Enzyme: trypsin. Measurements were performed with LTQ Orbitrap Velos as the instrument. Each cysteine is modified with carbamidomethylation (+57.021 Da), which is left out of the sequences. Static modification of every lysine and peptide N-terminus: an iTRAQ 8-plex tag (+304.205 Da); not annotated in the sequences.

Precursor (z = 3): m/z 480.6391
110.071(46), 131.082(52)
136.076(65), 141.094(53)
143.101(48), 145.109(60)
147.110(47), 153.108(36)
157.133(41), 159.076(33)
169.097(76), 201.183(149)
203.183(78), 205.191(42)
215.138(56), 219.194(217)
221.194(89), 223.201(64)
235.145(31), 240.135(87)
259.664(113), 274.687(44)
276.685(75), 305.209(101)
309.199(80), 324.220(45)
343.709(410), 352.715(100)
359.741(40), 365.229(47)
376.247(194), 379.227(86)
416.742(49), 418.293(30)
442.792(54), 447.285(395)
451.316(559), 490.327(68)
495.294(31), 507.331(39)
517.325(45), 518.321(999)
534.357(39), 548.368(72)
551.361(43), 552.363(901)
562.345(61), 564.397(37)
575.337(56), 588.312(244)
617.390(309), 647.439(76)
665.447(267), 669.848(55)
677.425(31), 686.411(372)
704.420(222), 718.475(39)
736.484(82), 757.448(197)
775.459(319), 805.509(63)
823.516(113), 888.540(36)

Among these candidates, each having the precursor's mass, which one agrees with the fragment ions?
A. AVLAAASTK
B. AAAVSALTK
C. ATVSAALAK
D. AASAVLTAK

Answer: B
Totals of matched b and y ions: 5 for A, 13 for B, 2 for C and 5 for D.

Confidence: 99%
Fragment annotation:
- y1, 451.316
- y2, 552.363
- y2 2+, 276.685
- y3, 665.447
- y4, 736.484
- y5, 823.516
- b1, 376.247
- b2, 447.285
- b3, 518.321
- b4, 617.390
- b5, 704.420
- b6, 775.459
- b7, 888.540
- y2-H2O, 534.357
- y3-H2O, 647.439
- y3-H2O 2+, 324.220
- y4-H2O, 718.475
- y4-H2O 2+, 359.741
- y5-H2O, 805.509
- b5-H2O, 686.411
- b6-H2O, 757.448
- a3, 490.327
- int. SA-CO, 131.082
- int. SA, 159.076
- int. LT, 215.138
- tag ion, 305.209